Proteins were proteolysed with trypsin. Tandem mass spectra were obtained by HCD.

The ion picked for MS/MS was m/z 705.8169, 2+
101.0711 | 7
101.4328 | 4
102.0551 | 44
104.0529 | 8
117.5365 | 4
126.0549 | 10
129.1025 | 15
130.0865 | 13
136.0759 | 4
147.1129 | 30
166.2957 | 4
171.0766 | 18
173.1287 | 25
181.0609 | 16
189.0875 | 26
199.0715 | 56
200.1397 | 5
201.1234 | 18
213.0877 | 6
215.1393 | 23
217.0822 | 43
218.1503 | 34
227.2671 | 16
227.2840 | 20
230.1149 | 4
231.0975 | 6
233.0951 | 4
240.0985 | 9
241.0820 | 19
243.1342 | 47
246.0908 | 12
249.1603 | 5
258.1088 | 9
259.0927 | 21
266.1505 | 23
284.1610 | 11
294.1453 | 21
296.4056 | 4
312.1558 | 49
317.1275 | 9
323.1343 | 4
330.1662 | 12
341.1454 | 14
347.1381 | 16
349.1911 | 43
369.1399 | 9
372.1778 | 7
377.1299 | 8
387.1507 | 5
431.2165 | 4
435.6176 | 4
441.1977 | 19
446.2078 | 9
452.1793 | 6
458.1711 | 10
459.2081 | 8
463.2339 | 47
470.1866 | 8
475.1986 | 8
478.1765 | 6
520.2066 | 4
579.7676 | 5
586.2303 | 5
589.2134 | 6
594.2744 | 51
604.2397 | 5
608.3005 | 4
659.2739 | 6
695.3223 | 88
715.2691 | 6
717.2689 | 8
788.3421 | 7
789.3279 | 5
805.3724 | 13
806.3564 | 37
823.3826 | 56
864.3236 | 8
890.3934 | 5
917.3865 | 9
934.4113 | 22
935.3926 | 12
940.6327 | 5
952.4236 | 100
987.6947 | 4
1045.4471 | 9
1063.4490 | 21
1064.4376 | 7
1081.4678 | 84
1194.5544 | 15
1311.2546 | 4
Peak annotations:
  147.1129 y1 +K
  218.1503 y2 +A
  349.1911 y3 +M
  463.2339 y4 +N
  594.2744 y5 +M
  695.3223 y6 +T
  823.3826 y7 +Q
  952.4236 y8 +E
  1081.4678 y9 +E
  1194.5544 y10 +L
  217.0822 b2 +ES
  330.1662 b3 +L
  459.2081 b4 +E
  129.1025 y1-H2O
  130.0865 y1-NH3
  200.1397 y2-H2O
  201.1234 y2-NH3
  446.2078 y4-NH3
  805.3724 y7-H2O
  806.3564 y7-NH3
  934.4113 y8-H2O
  935.3926 y8-NH3
  1063.4490 y9-H2O
  1064.4376 y9-NH3
  199.0715 b2-H2O
  312.1558 b3-H2O
  441.1977 b4-H2O
  102.0551 a1
  189.0875 a2
  431.2165 a4
  215.1393 internal LE-CO
  230.1149 internal QT
  231.0975 internal EE-CO
  233.0951 internal TM
  240.0985 internal EQ-H2O
  241.0820 internal EE-H2O
  243.1342 internal LE
  246.0908 internal MN
  258.1088 internal EQ
  259.0927 internal EE
  317.1275 internal NMA
  347.1381 internal TMN
  369.1399 internal EEQ-H2O
  372.1778 internal LEE
  377.1299 internal MNM
  387.1507 internal EEQ
  475.1986 internal QTMN
  478.1765 internal TMNM
  101.0711 immonium Q
  104.0529 immonium M
Potential peptides: {"ESLEEQTMNMAK": "99%"}
Precursor error: +1.8 ppm; Bonds covered: 10 of 11; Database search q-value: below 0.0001; Neutral mass: 1409.619 Da